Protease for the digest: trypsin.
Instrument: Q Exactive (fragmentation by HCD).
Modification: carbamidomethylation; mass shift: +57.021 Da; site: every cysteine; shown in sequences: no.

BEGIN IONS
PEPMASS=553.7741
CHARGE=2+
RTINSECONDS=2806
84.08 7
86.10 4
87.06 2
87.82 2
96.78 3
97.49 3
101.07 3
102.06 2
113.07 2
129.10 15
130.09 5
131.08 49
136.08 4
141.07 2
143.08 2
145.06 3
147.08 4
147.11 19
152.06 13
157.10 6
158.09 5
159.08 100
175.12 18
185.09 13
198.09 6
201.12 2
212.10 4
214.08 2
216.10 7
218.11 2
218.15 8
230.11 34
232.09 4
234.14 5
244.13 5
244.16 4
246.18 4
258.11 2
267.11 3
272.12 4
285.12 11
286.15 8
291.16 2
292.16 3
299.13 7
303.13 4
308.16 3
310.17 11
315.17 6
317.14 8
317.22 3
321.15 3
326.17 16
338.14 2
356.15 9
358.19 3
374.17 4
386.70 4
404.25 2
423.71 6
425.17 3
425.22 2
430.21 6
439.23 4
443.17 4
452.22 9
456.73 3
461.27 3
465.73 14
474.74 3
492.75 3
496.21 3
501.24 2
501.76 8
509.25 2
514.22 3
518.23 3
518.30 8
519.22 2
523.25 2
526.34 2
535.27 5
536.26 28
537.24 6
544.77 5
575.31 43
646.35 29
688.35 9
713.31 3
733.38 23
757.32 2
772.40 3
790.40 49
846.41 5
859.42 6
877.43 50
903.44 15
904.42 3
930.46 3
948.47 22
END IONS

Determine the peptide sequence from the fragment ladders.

For precursor m/z 553.7741 and charge 2+: neutral mass 1105.534 Da.

Series: y; read from: C-terminus; start: water plus a proton (19.018):
y1 147.11: +128.09 = K
y2 218.15: +71.04 = A
y3 317.22: +99.07 = V
y4 404.25: +87.03 = S
y5 461.27: +57.02 = G
y 575.31: +114.04 = tentatively N, or G + G
y 646.35: +71.04 = A
y 733.38: +87.03 = S
y 790.40: +57.02 = G
y 877.43: +87.03 = S
y 948.47: +71.04 = A
Subtracting the last y ion from MH+: 158.07 = a gap that could be A + S, or G + T

b series, reading in from the N-terminus, initial value a proton (1.007):
b2 159.08: +158.07 = a gap that could be A + S, or G + T
b3 230.11: +71.03 = A
b4 317.14: +87.03 = S
b5 374.17: +57.03 = G

Result: [gap 158.07]ASGSA[gap 114.04]GSVAK, incomplete where a mass is shown.

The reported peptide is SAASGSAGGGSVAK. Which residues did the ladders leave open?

158.07 Da is SA, whose residues add up to 158.069.
114.04 Da is GG, whose residues add up to 114.043.
Peptide mass: 1105.536 Da (calculated).

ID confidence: almost certain, 99%
Fragment annotation: 84.08: imm. K-NH3, 129.10: y1-H2O, 130.09: y1-NH3, 131.08: a2, 141.07: b2-H2O, 143.08: internal AA, 145.06: internal SG, 147.11: y1, 159.08: b2, 198.09: internal ASG-H2O, 201.12: y2-NH3, 212.10: b3-H2O, 214.08: internal SGS-H2O, 216.10: internal ASG, 218.15: y2, 230.11: b3, 232.09: internal SGS, 244.13: internal GSV, 299.13: b4-H2O, 303.13: internal ASGS, 315.17: y8-NH3^2+, 317.14: b4, 317.22: y3, 356.15: b5-H2O, 358.19: y9-H2O^2+, 374.17: b5, 386.70: y10-H2O^2+, 404.25: y4, 430.21: y11-H2O^2+, 461.27: y5, 465.73: y12-H2O^2+, 474.74: y12^2+, 514.22: b7-H2O, 544.77: precursor-H2O^2+, 575.31: y7, 646.35: y8, 733.38: y9, 772.40: y10-H2O, 790.40: y10, 859.42: y11-H2O, 877.43: y11, 930.46: y12-H2O, 948.47: y12